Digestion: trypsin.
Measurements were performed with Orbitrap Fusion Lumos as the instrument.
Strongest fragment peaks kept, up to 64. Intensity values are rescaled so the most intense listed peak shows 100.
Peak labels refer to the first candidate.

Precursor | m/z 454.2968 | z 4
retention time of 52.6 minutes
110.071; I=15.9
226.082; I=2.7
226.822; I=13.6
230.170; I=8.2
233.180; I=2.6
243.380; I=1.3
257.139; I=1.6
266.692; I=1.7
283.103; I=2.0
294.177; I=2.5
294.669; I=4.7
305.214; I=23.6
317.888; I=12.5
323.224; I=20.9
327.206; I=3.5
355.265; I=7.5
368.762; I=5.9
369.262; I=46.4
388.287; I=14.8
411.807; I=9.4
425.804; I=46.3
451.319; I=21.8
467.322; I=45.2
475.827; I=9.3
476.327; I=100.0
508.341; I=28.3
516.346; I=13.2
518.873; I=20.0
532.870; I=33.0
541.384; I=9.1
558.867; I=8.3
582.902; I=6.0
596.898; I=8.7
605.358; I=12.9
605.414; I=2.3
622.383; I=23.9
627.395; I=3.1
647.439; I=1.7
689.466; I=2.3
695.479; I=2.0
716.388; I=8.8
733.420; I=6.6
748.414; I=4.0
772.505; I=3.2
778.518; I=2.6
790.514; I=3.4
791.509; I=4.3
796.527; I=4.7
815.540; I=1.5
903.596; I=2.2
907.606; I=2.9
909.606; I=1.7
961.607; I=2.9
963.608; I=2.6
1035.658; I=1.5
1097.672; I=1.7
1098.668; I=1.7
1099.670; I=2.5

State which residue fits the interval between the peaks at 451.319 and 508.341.
The gap amounts to 57.022; the matching residue is glycine (G) at residue mass 57.021.

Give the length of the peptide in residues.
Residue count: 8.

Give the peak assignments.
451.319 = y1; 508.341 = y2; 622.383 = y3; 369.262 = b1++; 425.804 = b2++; 476.327 = b3++; 532.870 = b4++; 596.898 = b5++; 605.358 = y3-NH3; 733.420 = y4-NH3; 467.322 = b3-H2O++; 305.214 = tag ion

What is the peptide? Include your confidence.
(+304.21)-K(+304.21)ITLQNGK(+304.21), 0.99

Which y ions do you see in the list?
y1, y2 and y3.